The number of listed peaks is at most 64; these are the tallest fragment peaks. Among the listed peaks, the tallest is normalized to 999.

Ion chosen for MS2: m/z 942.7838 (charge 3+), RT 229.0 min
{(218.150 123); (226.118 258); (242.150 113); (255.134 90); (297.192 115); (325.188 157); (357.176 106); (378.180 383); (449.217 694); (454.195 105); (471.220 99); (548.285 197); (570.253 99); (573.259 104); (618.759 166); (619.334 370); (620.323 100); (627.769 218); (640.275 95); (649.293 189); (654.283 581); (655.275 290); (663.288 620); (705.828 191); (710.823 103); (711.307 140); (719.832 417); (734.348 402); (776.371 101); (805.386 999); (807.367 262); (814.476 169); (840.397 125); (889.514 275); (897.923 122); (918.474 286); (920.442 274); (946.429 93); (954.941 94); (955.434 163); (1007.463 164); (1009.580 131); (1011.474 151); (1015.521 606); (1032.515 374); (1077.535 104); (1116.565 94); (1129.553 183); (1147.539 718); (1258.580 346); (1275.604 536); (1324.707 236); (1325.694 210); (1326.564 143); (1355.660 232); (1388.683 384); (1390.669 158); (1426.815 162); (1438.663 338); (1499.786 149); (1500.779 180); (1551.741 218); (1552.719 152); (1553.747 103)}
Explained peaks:
| m/z | ion |
|---|---|
| 805.39 | y8+ |
| 1147.54 | y11+ |
| 449.22 | y4+ |
| 663.29 | b13++ |
| 654.28 | b13-H2O++ |
| 1275.60 | y12+ |
| 719.83 | b14++ |
| 734.35 | y7+ |
| 1388.68 | y13+ |
| 378.18 | y3+ |
| 1032.52 | y10+ |
| 1258.58 | y12-NH3+ |
| 1438.66 | b14+ |
| 918.47 | y9+ |
| 920.44 | b9+ |
| 807.37 | b8+ |
| 226.12 | b3+ |
| 1551.74 | b15+ |
| 627.77 | b12++ |
| 548.29 | y5+ |
| 618.76 | b12-H2O++ |
| 1007.46 | b10+ |
| 955.43 | b18++ isotope |
| 325.19 | b4+ |
| 1011.47 | b19++ |
| 840.40 | b16++ |
| 218.15 | y2+ |
| 897.92 | b17++ |
| 297.19 | a4+ |
| 242.15 | int. LQ |
| 357.18 | int. LQD |
| 710.82 | b14-H2O++ |
| 776.37 | b15++ |
| 471.22 | int. LQDN |
| 954.94 | b18++ |
| 946.43 | b18-NH3++ |
Sequence: PGAVNAC[Carbamidomethyl]HLSC[Carbamidomethyl]SALLQDNIADAVAC[Carbamidomethyl]AK
P(correct): 0.99
Modified residues: carbamidomethylation on C7, carbamidomethylation on C11 and carbamidomethylation on C25
Molecular formula: C116H192N36O40S3
Monoisotopic mass: 2825.3259 Da
Matched intensity: 67%
Source protein: Lysozyme C (LYZ, P61626)
Protein positions: 89-115
Protein's organism: Homo sapiens
Observed mass: 2825.330 Da

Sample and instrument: The biological source of the sample is Homo sapiens. Precursors were fragmented using HCD.